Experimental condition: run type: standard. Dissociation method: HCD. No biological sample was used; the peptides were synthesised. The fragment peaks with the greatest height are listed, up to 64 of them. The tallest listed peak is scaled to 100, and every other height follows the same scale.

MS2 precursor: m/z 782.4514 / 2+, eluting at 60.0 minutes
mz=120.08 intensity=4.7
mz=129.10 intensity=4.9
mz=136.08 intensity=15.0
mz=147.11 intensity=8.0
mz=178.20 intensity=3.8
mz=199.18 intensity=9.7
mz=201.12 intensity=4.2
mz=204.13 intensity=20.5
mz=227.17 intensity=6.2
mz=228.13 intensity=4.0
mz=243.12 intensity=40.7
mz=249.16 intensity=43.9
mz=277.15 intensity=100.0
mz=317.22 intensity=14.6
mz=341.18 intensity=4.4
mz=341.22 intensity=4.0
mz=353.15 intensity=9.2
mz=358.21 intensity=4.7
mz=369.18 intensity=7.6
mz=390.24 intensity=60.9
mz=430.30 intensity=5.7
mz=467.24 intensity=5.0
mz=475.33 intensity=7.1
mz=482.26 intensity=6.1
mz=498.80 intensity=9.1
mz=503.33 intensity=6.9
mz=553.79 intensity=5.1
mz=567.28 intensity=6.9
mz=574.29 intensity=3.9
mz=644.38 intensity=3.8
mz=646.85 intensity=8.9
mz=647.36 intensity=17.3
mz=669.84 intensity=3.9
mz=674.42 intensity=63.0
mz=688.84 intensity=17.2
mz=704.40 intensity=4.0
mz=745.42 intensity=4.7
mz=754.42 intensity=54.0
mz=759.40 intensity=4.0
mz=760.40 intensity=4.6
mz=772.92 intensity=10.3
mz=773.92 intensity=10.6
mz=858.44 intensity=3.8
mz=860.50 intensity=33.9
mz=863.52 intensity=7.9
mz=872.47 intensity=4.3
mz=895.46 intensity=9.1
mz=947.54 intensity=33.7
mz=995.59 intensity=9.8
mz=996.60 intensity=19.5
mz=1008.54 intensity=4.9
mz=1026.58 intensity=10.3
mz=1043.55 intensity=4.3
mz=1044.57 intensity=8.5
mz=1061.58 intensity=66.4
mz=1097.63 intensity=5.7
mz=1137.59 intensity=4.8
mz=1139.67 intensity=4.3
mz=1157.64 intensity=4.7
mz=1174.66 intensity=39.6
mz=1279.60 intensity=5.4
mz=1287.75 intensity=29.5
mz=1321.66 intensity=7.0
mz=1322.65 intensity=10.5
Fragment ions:
mz,ion
147.11,y1
204.13,y2
317.22,y3
430.30,y4
674.42,y6
860.50,y7
947.54,y8
1061.58,y9
1174.66,y10
1287.75,y11
644.38,y11 2+
277.15,b2
390.24,b3
503.33,b4
704.40,b6
129.10,y1-H2O
1157.64,y10-NH3
872.47,b7-H2O
249.16,a2
475.33,a4
199.18,LI-CO internal
227.17,LI internal
228.13,IN internal
341.22,LIN internal
358.21,PFL internal
120.08,immonium F
136.08,immonium Y
Candidate sequences: {"IYLINSWPFLLGK": "confident, 99%"}
Modified residues: none
Chemical formula: C79H118N16O17
Calculated monoisotopic mass: 1562.8861 Da
Share of listed intensity explained: 63%
Stretches of unproven order: I1-Y2, P8-F9